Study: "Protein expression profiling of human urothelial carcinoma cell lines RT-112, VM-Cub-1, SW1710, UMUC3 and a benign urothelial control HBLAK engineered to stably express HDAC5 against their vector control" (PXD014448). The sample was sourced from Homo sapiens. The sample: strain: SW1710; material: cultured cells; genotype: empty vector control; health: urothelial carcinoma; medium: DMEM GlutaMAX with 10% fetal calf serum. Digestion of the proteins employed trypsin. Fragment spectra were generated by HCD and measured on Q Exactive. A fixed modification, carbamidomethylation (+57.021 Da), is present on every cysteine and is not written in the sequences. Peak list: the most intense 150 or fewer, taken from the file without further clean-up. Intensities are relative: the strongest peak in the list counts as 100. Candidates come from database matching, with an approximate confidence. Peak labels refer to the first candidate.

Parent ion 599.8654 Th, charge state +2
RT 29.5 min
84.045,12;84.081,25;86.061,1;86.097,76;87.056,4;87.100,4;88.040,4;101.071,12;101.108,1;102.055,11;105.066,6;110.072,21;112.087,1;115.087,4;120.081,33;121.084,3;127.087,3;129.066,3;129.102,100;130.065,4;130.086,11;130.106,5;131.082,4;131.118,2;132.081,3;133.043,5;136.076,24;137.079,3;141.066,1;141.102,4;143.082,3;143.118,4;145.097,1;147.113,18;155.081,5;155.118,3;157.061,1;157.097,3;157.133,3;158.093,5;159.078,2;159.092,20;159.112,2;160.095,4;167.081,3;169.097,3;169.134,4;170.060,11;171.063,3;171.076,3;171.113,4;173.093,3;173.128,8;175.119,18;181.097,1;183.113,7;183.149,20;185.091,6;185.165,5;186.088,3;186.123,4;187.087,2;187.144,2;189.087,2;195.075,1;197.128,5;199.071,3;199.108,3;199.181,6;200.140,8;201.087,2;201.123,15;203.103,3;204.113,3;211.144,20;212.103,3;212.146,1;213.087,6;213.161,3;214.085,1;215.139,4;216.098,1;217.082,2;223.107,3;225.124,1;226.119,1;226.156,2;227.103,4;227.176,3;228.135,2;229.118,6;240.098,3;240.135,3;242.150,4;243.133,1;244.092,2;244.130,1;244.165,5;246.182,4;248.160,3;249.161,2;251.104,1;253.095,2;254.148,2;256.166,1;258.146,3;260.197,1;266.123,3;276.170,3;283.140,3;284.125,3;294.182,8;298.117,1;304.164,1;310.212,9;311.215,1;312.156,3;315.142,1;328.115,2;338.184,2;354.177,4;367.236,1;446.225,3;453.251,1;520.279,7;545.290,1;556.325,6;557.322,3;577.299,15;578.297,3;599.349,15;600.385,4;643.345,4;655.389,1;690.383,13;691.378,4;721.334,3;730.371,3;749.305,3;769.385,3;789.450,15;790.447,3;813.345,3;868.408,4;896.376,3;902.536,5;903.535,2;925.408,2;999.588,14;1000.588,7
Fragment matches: y1+ at 147.113, y2+ at 294.182, y4+ at 520.279, y5+ at 577.299, y6+ at 690.383, y7+ at 789.450, y8+ at 902.536, y9+ at 999.588, b2+ at 200.140, y1-H2O+ at 129.102, y1-NH3+ at 130.086, y2-H2O+ at 276.170, b2-NH3+ at 183.113, int(GPE) at 284.125, int(PLV) at 310.212, int(VLGP) at 367.236, imm. E-H2O at 84.045, imm. K-NH3 at 84.081, imm. L/I at 86.097, imm. K at 101.108, imm. E at 102.055, imm. F at 120.081, imm. L/I isotope at 87.100, imm. F isotope at 121.084, y1-H2O+ isotope at 130.106, int(PLV) isotope at 311.215, y5+ isotope at 578.297, y7+ isotope at 790.447, y8+ isotope at 903.535, y9+ isotope at 1000.588
ID: AKPLVLGPEFK, probability 99%
Modifications: none
Formula: C58H95N13O14
Theoretical neutral mass: 1197.7121 Da
Mass error: +3.4 ppm
Cleavages seen: 8 of 10
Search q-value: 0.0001
Species: Homo sapiens